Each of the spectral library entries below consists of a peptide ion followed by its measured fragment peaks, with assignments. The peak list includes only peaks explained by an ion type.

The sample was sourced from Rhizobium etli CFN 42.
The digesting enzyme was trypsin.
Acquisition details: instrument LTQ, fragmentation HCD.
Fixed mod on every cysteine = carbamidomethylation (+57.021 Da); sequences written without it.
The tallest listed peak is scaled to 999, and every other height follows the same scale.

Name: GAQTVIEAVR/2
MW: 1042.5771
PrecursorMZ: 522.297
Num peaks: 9
129.066 153 b2
175.119 543 y1
340.162 209 b4-H2O
345.225 249 y3
449.262 200 y8-H2O++
474.268 470 y4
587.353 999 y5
686.422 423 y6
787.468 776 y7
Certainty: 0.99

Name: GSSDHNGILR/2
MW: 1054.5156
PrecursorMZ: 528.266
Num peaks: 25
110.072 205 Imm-H
117.066 82 a2
145.061 129 b2
158.093 63 y1-NH3
175.119 483 y1
214.083 104 b3-H2O
288.204 170 y2
355.210 731 y6++
412.723 250 y7++
447.234 155 y8-H2O++
456.184 210 a5
456.239 489 y8++
458.310 488 y4
484.180 216 b5
490.751 80 y9-H2O++
499.755 307 y9++
519.261 999 prec-H2O++
555.327 64 y5-NH3
572.353 852 y5
598.223 125 b6
709.411 467 y6
768.328 151 b8
824.440 250 y7
881.415 107 b9
911.471 235 y8
Certainty: 0.99

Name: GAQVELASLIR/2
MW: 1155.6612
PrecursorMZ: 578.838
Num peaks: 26
129.066 162 b2
175.119 156 y1
183.113 49 int. SL-H2O
200.104 37 int. AQ
200.140 52 int. QV-CO
201.124 45 int. SL
228.135 34 int. QV
229.118 42 int. VE
257.125 394 b3
288.203 53 y2
328.199 53 a4
356.194 92 b4
357.178 34 int. QVE
401.288 58 y3
485.236 54 b5
488.320 273 y4
505.804 227 y9-H2O++
559.358 422 y5
569.834 44 prec-H2O++
570.332 45 prec-H2O++ isotope
672.442 473 y6
783.474 55 y7-H2O
801.484 999 y7
900.553 720 y8
1011.586 73 y9-NH3
1028.607 41 y9
Certainty: 0.99

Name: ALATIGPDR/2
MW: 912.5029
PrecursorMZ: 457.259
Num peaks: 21
145.098 41 int. AT-CO
157.134 785 a2
173.093 68 int. AT
175.119 220 y1
185.129 497 b2
256.166 123 b3
268.166 75 int. IGP
279.156 34 y5++
286.177 39 int. LAT
339.203 160 b4-H2O
356.193 112 y7-H2O++
357.214 77 b4
387.200 133 y3
412.736 33 y8-H2O++
427.194 82 y4-NH3
444.221 806 y4
452.288 37 b5-H2O
557.305 432 y5
658.353 495 y6
711.380 165 y7-H2O
729.391 999 y7
Certainty: 0.99

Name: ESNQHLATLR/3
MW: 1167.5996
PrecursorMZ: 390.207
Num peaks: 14
110.072 345 Imm-H
158.093 91 y1-NH3
175.119 625 y1
199.072 191 b2-H2O
288.204 247 y2
355.720 293 y6++
410.744 179 y7-H2O++
411.237 281 y7-NH3++
442.278 88 y4-H2O
460.289 999 y4
468.258 143 y8-NH3++
573.373 897 y5
578.233 127 b5-H2O
710.433 287 y6
Certainty: 0.99